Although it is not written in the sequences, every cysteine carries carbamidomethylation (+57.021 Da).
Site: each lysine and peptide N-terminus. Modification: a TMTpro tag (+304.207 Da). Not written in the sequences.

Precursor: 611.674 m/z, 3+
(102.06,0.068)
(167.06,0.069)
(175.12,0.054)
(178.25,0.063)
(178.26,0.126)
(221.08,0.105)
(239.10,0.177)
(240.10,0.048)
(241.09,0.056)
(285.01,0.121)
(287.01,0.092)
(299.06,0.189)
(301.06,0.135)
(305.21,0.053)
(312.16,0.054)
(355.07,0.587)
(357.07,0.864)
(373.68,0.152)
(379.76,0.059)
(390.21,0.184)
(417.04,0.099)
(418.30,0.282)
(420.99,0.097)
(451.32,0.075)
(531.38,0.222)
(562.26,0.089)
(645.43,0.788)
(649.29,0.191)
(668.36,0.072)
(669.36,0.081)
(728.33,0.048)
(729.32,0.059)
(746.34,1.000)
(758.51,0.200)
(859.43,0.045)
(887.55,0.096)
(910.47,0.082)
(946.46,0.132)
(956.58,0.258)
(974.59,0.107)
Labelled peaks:
102.06  imm(E)
175.12  y1
305.21  cleaved tag
373.68  y7^2
390.21  y3
418.30  b1
531.38  b2
562.26  y5
645.43  b3
649.29  y6
728.33  y7-H2O
729.32  y7-NH3
746.34  y7
758.51  b4
859.43  y8
887.55  b5
946.46  y9
956.58  b6-H2O
974.59  b6
Ranking: {"LLNLESLPSGDQSR": "99%"}
Modifications: only the fixed ones | Calculated mass: 1831.9964 Da | From protein: ATP-dependent RNA helicase SUPV3L1, mitochondrial (Supv3l1, Q80YD1) | Order taken from the database: G10-D11, Q12-S13

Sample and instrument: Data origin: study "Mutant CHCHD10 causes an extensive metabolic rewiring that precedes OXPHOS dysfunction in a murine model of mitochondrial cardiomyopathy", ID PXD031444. This one is from Mus musculus. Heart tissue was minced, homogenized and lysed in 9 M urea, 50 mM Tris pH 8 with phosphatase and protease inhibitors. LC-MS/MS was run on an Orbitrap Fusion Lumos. Experimental condition: material: heart. Digestion enzyme: trypsin. Instrument: Orbitrap Fusion Lumos (fragmentation by HCD).